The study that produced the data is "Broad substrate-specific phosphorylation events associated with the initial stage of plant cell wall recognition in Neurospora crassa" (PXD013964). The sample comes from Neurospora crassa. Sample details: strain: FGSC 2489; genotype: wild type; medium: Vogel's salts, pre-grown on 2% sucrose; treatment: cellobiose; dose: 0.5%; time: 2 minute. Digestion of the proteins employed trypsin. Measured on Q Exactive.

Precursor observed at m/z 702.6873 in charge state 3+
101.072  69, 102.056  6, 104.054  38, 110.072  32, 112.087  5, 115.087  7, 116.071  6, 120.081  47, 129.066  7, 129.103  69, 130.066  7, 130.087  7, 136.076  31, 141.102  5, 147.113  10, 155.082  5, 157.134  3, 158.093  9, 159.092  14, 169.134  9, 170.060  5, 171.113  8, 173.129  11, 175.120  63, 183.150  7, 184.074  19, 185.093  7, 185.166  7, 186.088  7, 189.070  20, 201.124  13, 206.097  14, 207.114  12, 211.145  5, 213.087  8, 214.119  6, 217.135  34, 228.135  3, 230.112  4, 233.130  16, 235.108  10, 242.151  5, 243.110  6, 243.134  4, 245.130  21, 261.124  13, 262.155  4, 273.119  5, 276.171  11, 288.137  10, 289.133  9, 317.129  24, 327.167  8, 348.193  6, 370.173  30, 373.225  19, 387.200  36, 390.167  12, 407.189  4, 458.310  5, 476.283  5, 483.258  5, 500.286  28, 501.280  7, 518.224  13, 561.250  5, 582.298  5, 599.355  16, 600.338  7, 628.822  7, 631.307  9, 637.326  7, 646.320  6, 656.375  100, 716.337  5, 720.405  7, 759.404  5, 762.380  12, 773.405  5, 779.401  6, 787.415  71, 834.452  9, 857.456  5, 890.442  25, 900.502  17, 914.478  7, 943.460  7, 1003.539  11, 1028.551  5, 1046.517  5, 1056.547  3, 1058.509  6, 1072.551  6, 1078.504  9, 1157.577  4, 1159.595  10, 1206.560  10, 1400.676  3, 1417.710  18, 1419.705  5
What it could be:
#1 MGQPFKPYEQLMGVLPDR (confident)
Modifications: none; Precursor error: -1.8 ppm; Bond coverage: 12 of 17; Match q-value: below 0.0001; Protein's organism: Neurospora crassa; Observed mass: 2105.040 Da; Residues whose order the peaks leave open: M1-G2, P4-F5, P7-E9, P16-D17
Matched peaks:
m/z 101.072: immonium Q
m/z 102.056: immonium E
m/z 104.054: immonium M
m/z 112.087: immonium R-NH3
m/z 120.081: immonium F
m/z 136.076: immonium Y
m/z 158.093: y1-NH3
m/z 175.120: y1
m/z 183.150: LP-CO internal
m/z 185.093: PD-CO internal
m/z 186.088: GQ internal
m/z 189.070: b2
m/z 211.145: LP internal
m/z 213.087: PD internal
m/z 217.135: PF-CO internal
m/z 233.130: PY-CO internal
m/z 242.151: QL internal
m/z 245.130: PF internal
m/z 261.124: PY internal
m/z 273.119: y2-NH3
m/z 276.171: FK internal
m/z 288.137: MGV internal
m/z 289.133: a3
m/z 317.129: b3
m/z 370.173: y3-NH3
m/z 373.225: PFK internal
m/z 387.200: y3
m/z 390.167: PYE internal
m/z 483.258: y4-NH3
m/z 500.286: y4
m/z 501.280: QPFK internal
m/z 518.224: PYEQ internal
m/z 561.250: b5
m/z 599.355: y5
m/z 631.307: PYEQL internal
m/z 656.375: y6
m/z 762.380: PFKPYE internal
m/z 773.405: y13²⁺
m/z 787.415: y7
m/z 900.502: y8
m/z 1028.551: y9
m/z 1078.504: b9
m/z 1206.560: b10
m/z 1400.676: y12-NH3
m/z 1417.710: y12